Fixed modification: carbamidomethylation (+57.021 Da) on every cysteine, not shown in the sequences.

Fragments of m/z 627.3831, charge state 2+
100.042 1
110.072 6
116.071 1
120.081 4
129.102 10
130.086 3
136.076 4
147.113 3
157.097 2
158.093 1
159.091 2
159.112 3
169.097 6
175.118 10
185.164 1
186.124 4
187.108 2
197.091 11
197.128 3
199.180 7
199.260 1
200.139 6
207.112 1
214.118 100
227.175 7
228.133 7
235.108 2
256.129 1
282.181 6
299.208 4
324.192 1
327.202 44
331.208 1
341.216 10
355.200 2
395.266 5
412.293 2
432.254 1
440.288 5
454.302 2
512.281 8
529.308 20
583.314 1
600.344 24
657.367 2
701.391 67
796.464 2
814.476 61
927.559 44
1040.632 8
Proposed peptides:
* VNILLTAPTGVR | 99%
Modifications: none; Chemical formula: C56H100N16O16; Calculated mass: 1252.7503 Da; Intensity explained: 88%; Cleavages seen: 9 of 11; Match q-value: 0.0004; Residues the ladder does not order: V1-N2, G10-V11
Interpreted peaks:
100.042 1 ?
110.072 6 ?
116.071 1 ?
120.081 4 ?
129.102 10 internal-GV-CO
130.086 3 ?
136.076 4 ?
147.113 3 ?
157.097 2 internal-GV
158.093 1 y1-NH3
159.091 2 ?
159.112 3 ?
169.097 6 internal-AP
175.118 10 y1
185.164 1 ?
186.124 4 a2
187.108 2 ?
197.091 11 b2-NH3
197.128 3 ?
199.180 7 internal-IL-CO
199.260 1 ?
200.139 6 internal-NI-CO
207.112 1 ?
214.118 100 b2
227.175 7 internal-IL
228.133 7 internal-NI
235.108 2 ?
256.129 1 internal-PTG
282.181 6 ?
299.208 4 a3
324.192 1 ?
327.202 44 b3
331.208 1 y3
341.216 10 internal-NIL
355.200 2 ?
395.266 5 ?
412.293 2 a4
432.254 1 y4
440.288 5 b4
454.302 2 internal-NILL
512.281 8 y5-NH3
529.308 20 y5
583.314 1 y6-NH3
600.344 24 y6
657.367 2 ?
701.391 67 y7
796.464 2 y8-H2O
814.476 61 y8
927.559 44 y9
1040.632 8 ?

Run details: The peptides result from digestion with trypsin. Instrument | Q Exactive. Fragment peaks have been charge-reduced to 1+ wherever their charge could be determined.